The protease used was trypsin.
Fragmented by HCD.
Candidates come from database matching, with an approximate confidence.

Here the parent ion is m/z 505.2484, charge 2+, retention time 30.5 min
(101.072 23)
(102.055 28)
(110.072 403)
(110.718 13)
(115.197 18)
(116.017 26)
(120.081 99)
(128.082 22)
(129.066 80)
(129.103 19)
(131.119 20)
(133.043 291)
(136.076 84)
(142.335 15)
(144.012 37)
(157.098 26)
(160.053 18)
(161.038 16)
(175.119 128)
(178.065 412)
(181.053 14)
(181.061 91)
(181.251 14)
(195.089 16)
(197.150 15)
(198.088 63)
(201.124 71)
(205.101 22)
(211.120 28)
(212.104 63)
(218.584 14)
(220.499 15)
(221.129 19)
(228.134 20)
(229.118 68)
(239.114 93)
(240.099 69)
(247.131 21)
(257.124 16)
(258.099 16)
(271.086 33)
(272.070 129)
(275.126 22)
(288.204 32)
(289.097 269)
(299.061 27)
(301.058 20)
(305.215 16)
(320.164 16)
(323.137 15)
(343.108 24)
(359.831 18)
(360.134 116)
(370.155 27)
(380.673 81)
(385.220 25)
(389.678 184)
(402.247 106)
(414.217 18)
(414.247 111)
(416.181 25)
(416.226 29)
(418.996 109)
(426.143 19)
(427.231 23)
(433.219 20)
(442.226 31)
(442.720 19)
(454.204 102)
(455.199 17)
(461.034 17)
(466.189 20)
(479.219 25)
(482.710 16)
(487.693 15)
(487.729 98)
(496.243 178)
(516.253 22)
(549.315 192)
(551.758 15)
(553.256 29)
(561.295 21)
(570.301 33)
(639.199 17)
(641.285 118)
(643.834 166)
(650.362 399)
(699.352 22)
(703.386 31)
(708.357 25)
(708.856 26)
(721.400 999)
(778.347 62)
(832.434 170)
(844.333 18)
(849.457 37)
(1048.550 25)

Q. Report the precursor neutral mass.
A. The m/z less the proton mass (1.00728), all multiplied by 2, is 1008.482 Da.

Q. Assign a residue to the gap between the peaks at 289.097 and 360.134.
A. The two peaks differ by 71.037; this matches alanine (A), residue mass 71.037.

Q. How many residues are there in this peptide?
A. It contains 8 residues.

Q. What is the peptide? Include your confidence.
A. C[Carbamidomethyl]QATFNLR, near certain, 99%

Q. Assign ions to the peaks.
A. 175.119 [y1], 288.204 [y2], 402.247 [y3], 549.315 [y4], 650.362 [y5], 721.400 [y6], 849.457 [y7], 289.097 [b2], 360.134 [b3], 385.220 [y3-NH3], 703.386 [y6-H2O], 832.434 [y7-NH3], 416.226 [y7-H2O(2+)], 271.086 [b2-H2O], 272.070 [b2-NH3], 343.108 [b3-NH3], 133.043 [a1], 496.243 [prec-H2O(2+)], 228.134 [NL internal], 320.164 [ATF internal], 101.072 [Q immonium], 120.081 [F immonium]

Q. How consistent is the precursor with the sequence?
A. The error is +1.1 ppm, given a calculated m/z of 505.2478.

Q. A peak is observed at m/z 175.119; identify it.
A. The peak at m/z 175.119 belongs to y1, i.e. the last residue (R), charge 1+.